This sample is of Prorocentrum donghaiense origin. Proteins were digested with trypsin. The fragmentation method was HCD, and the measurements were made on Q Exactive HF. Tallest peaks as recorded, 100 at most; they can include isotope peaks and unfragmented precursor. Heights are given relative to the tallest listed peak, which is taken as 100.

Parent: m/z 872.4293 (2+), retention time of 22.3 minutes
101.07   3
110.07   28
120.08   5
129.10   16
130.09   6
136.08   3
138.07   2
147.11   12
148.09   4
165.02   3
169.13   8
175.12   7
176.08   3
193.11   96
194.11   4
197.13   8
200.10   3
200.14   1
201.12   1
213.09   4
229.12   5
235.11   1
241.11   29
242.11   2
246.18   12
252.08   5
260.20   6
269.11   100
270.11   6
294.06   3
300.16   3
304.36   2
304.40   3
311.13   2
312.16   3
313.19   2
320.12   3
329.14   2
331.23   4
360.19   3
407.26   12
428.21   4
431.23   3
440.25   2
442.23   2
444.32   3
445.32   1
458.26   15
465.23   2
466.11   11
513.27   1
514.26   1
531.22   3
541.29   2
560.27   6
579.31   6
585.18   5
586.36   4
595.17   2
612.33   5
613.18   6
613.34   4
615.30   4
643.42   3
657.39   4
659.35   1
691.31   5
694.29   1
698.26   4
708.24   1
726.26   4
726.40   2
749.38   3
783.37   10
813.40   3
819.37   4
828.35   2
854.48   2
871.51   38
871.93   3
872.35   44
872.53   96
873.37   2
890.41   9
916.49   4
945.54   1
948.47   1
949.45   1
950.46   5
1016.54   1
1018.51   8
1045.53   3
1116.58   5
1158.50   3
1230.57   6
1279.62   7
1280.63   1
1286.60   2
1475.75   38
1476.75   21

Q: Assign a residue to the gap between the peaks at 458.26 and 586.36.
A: The observed gap, 128.10, agrees with the residue mass of lysine (K), 128.09.

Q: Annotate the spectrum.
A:
b2+ 269.11
y13+ 1475.75
a2+ 241.11
Imm-H 110.07
y13+ isotope 1476.75
y1-H2O+ 129.10
y4+ 458.26
y1+ 147.11
y2+ 246.18
int PV-CO 169.13
int PV 197.13
y11+ 1279.62
int PVYAE 560.27
y1-NH3+ 130.09
b2+ isotope 270.11
y10+ 1116.58
int PVYAEM 691.31
y8+ 916.49
y6+ 657.39
y5+ 586.36
int PD 213.09
int QA 200.10
int PDV 312.16
y9+ 1045.53
int PVY 360.19
Imm-Y 136.08
Imm-Q 101.07
b10+ 1158.50
int PVYA 431.23
b7+ 828.35
b4+ 465.23
y4-H2O+ 440.25
b11+ 1286.60
y9-H2O++ 514.26
int YA 235.11
int AK 200.14
y11+ isotope 1280.63

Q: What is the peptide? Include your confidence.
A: HMPVYAEMQAKPDVK
How sure: 99%

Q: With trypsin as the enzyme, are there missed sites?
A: The peptide contains none.

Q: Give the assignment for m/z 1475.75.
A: The ion observed at m/z 1475.75 is y13+. It represents the last 13 residues (PVYAEMQAKPDVK), charge 1+.

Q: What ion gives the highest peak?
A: mz=269.11; ion=b2+; description=the first 2 residues (HM), charge 1+

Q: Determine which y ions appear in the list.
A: y1, y2, y4, y5, y6, y8, y9, y10, y11 and y13.